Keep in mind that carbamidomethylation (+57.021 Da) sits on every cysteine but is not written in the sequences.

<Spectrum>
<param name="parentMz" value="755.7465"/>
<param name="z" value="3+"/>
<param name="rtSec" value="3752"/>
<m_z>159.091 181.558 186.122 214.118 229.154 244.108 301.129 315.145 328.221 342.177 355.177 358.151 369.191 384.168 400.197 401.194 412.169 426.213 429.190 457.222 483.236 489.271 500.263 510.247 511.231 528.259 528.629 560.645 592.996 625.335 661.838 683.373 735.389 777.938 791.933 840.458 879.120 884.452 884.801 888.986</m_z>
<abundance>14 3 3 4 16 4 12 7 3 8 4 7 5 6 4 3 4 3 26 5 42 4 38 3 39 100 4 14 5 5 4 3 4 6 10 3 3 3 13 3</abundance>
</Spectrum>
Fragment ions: b13++ = 791.933, b12++ = 735.389, y4 = 489.271, b15++ = 888.986, b14++ = 840.458, y6 = 683.373
Best candidate: [Gln->pyro-Glu]-QRFSRRPYLPGQLPPPPLY
Assignment confidence: about even

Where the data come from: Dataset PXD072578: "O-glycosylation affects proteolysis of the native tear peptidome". Species of origin: Homo sapiens. Conditions of this sample: material: tear fluid; extract: endogenous peptides (10 kDa filtrate). Peptides analyzed as is, no protease digest. These are HCD spectra acquired on Orbitrap Eclipse.